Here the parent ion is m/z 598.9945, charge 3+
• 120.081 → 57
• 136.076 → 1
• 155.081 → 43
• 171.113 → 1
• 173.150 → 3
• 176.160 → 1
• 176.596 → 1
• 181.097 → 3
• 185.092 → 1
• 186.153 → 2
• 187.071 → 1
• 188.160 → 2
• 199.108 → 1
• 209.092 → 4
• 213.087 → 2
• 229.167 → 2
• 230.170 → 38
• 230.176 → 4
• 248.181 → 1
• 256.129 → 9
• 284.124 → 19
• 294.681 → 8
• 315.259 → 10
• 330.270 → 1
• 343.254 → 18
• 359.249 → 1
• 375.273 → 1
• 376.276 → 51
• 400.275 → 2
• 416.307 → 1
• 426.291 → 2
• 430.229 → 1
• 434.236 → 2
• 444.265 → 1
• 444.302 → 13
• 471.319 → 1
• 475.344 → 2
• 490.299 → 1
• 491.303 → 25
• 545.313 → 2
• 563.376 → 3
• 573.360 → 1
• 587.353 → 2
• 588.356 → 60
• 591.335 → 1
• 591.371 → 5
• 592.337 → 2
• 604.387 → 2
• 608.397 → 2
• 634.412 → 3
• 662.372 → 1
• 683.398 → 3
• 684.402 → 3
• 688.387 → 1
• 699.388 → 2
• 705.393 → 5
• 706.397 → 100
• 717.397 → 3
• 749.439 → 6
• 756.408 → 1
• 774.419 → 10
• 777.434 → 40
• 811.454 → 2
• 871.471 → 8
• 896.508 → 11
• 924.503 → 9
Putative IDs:
- (+229.16)-ITFDAFPGEPDK(+229.16)	secure
Formula: C78[13C]8H129N15[15N]2O24
Theoretical neutral mass: 1793.9605 Da
Precursor error: +0.6 ppm
Matched intensity: 88%
From protein: Aminoacyl tRNA synthase complex-interacting multifunctional protein 1 (AIMP1, Q12904)
Matched peaks: 120.08 Imm-F | 155.08 internal PG | 185.09 internal PD-CO | 187.07 internal DA | 213.09 internal PD | 230.17 whole tag | 284.12 internal PGE | 294.68 y3++ | 315.26 a1 | 343.25 b1 | 359.25 y1-NH3 | 376.28 y1 | 416.31 a2 | 426.29 b2-H2O | 444.30 b2 | 491.30 y2 | 563.38 a3 | 573.36 b3-H2O | 588.36 y3 | 591.37 b3 | 688.39 b4-H2O | 699.39 y4-H2O | 706.40 b4 | 717.40 y4 | 749.44 a5 | 756.41 y5-H2O | 774.42 y5 | 777.43 b5 | 871.47 y6 | 896.51 a6 | 924.50 b6

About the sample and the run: The specimen is from Homo sapiens. Experimental condition: run type: fraction series; material: cells; fraction: 4. Digestion enzyme: trypsin. Instrument: Q Exactive HF (fragmentation by HCD).